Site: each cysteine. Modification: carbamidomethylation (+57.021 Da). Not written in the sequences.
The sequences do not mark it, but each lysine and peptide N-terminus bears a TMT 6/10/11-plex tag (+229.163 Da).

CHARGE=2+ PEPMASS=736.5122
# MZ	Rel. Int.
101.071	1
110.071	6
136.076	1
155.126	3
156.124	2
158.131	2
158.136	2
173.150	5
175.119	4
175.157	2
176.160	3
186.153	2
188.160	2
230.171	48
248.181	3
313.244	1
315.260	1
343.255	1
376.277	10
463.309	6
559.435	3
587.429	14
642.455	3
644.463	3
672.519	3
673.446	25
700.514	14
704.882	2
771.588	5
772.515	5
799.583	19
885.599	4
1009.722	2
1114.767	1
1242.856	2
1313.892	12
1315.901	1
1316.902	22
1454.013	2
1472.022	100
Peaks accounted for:
y1+ +K	376.277
y2+ +S	463.309
y4+ +PL	673.446
y5+ +V	772.515
y6+ +L	885.599
b1+ +K	587.429
b2+ +L	700.514
b3+ +V	799.583
b5+ +PL	1009.722
a1+	559.435
a2+	672.519
a3+	771.588
parent+	1472.022
cleaved tag	230.171
What it could be: {"KLVPLSK": "98%"}
PTMs: only the fixed ones
Elemental formula: C61[13C]12H129N12[15N]3O15
Calculated mass: 1471.0106 Da
Precursor mass error: -0.5 ppm
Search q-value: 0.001
Protein match: Protein MAK16 homolog (MAK16, Q9BXY0)
Observed mass: 1471.010 Da

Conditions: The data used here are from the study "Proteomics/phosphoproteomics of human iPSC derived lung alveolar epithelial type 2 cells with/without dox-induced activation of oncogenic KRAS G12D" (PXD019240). The origin of the sample is Homo sapiens. Sample details: strain: iPSC line with NKX2-1 GFP and SFTPC tdTomato reporters; material: iPSC-derived alveolar epithelial type 2 cells; genotype: doxycycline-inducible KRAS G12D in AAVS1; extract: whole proteome; tmt mix: doxycycline vs vehicle. The digest was prepared with trypsin. MS instrument: Q Exactive HF-X. Processing: isotope clusters collapsed and converted to charge 1; other peaks left as measured.